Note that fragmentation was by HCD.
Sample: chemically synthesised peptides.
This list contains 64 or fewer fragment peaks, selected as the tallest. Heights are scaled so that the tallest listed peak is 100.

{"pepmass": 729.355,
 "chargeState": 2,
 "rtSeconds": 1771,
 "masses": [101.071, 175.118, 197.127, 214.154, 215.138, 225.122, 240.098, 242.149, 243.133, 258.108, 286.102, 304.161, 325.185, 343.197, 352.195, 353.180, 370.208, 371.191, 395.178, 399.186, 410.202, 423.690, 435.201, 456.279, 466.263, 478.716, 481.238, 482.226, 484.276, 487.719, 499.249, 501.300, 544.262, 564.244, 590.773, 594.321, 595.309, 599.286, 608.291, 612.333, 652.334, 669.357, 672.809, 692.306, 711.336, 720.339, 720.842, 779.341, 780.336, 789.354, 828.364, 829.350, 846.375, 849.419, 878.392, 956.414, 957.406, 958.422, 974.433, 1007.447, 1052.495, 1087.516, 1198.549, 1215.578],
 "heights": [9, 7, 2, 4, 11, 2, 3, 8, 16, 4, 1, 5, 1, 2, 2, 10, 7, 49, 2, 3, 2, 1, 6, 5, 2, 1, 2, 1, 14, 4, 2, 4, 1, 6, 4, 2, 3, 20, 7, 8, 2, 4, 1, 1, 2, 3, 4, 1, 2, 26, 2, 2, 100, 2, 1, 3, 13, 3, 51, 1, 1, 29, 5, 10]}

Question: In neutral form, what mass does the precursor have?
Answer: 1456.695 Da, calculated as (m/z − 1.00728) × 2.

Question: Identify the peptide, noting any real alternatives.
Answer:
1) LEQLQGPQEMER: 99%

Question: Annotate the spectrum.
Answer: {"101.07": "imm Q", "175.12": "y1", "214.15": "int QL-CO", "215.14": "a2", "225.12": "b2-H2O", "240.10": "int EQ-H2O", "242.15": "int QL", "243.13": "b2", "258.11": "int EQ", "304.16": "y2", "343.20": "a3", "353.18": "b3-H2O", "370.21": "int QLQ", "371.19": "b3", "395.18": "y6^2+", "423.69": "y7^2+", "435.20": "y3", "456.28": "a4", "466.26": "b4-H2O", "478.72": "y8-H2O^2+", "484.28": "b4", "487.72": "y8^2+", "499.25": "int EQLQ", "544.26": "y9^2+", "564.24": "y4", "594.32": "b5-H2O", "595.31": "b5-NH3", "599.29": "y10-H2O^2+", "608.29": "y10^2+", "612.33": "b5", "652.33": "b6-NH3", "669.36": "b6", "672.81": "y11^2+", "692.31": "y5", "720.84": "prec-NH3^2+", "789.35": "y6", "828.36": "y7-H2O", "829.35": "y7-NH3", "846.38": "y7", "956.41": "y8-H2O", "957.41": "y8-NH3", "974.43": "y8", "1087.52": "y9", "1198.55": "y10-NH3", "1215.58": "y10"}

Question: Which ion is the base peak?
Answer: m/z 846.375 = y7; the last 7 residues (GPQEMER), charge 1+.

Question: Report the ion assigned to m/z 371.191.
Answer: You are looking at b3 at m/z 371.191, which corresponds to the first 3 residues (LEQ), charge 1+.

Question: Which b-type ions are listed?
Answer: b2, b3, b4, b5 and b6.